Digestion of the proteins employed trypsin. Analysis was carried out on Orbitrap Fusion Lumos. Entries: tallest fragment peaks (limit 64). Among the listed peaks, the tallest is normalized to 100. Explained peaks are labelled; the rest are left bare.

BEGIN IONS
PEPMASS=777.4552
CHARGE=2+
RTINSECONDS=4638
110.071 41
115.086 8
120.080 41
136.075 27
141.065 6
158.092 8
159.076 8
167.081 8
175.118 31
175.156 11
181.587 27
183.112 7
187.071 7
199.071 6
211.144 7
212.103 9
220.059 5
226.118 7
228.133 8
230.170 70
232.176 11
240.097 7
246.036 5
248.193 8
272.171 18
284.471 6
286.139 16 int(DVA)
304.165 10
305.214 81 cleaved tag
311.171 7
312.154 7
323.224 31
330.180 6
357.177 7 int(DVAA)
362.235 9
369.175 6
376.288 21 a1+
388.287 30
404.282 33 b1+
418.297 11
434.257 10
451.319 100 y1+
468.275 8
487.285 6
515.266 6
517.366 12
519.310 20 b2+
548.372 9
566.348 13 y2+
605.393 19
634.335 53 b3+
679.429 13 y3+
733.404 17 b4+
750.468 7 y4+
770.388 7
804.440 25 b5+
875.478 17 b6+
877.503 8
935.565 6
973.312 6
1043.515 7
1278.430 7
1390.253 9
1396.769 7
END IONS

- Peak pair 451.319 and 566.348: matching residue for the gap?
  Gap 115.029: aspartate (D), residue mass 115.027.

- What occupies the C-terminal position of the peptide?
  Lysine, i.e. K.

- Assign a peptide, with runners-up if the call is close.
  [TMTpro]-VDDVAALDK[TMTpro]
Certainty: high, 99%

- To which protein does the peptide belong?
  Glycogen phosphorylase, liver form (Pygl, Q9ET01), residues 716 to 724.

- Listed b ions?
  b1, b2, b3, b4, b5 and b6.

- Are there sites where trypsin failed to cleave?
  None were missed.